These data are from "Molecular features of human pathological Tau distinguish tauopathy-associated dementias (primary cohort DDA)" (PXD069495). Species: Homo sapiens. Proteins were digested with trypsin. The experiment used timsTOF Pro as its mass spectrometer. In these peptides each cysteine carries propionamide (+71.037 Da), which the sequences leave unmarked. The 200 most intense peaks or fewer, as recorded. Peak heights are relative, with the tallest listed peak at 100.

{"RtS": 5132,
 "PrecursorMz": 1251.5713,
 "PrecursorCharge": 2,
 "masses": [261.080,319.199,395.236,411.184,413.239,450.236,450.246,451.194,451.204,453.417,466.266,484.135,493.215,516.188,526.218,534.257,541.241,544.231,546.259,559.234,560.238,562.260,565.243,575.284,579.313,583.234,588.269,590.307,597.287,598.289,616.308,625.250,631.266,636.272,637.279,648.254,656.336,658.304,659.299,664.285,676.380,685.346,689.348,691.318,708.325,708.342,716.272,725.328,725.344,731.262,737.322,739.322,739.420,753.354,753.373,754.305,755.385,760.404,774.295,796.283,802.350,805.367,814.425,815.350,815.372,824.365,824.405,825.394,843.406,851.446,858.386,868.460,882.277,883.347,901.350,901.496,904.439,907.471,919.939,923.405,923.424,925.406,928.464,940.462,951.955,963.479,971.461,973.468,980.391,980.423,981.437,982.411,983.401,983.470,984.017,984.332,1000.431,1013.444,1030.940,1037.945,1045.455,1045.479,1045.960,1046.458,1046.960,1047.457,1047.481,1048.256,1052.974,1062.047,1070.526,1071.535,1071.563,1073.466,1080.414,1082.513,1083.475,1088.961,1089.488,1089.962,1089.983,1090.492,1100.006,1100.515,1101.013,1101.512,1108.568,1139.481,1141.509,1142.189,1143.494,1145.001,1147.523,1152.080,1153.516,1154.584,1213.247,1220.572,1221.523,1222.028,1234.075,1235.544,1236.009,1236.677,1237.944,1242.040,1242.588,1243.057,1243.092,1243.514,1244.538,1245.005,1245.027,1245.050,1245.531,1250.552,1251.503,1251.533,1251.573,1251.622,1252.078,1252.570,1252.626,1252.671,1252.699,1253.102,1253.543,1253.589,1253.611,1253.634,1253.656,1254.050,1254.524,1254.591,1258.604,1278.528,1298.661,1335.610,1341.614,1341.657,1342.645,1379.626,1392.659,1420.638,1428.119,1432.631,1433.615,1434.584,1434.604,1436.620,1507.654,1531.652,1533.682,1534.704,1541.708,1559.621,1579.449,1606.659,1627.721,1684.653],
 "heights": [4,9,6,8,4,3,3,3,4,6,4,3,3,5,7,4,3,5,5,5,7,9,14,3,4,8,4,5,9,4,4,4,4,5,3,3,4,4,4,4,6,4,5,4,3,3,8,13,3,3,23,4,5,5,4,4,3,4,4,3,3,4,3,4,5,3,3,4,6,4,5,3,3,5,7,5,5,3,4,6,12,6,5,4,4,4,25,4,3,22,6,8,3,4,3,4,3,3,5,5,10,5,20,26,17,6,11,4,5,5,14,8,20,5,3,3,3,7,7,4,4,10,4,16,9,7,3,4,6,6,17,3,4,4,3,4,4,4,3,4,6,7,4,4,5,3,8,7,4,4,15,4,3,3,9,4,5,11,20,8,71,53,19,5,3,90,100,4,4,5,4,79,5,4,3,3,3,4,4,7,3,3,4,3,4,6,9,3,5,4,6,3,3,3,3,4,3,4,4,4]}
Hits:
  [+26.0157]-LVSSPCCIVTSTYGWTANM[+15.9949]ER (90%)
Calculated mass: 2501.1389 Da
Matched intensity: 21%
Backbone bonds with an ion: 13 of 20
Protein match: Heat shock protein HSP 90-beta (HSP90AB1, P08238)
Protein positions: 584-604
Protein's organism: Homo sapiens
Neutral mass: 2501.128 Da
Fragment annotation:
ion	m/z
b4-H2O	395.236
b4	413.239
y3	451.204
internal PCCI	559.234
y4	565.243
y5	636.272
y5 M+1	637.279
internal PCCIV	658.304
y6	737.322
b7	858.386
y7	923.405
b8	971.461
y8	980.423
y17 2+	1045.455
y17 2+ M+1	1045.960
y17 2+ M+2	1046.458
y17 2+ M+3	1046.960
b9	1070.526
b9 M+1	1071.535
y18 2+	1088.961
y9	1143.494
precursor-H2O 2+	1242.588
precursor-NH3 2+	1243.057
precursor-H2O 2+ M+1	1243.092
y10	1244.538
precursor 2+	1251.573
b11	1258.604
b12-H2O	1341.657
y12	1432.631
y14-NH3	1627.721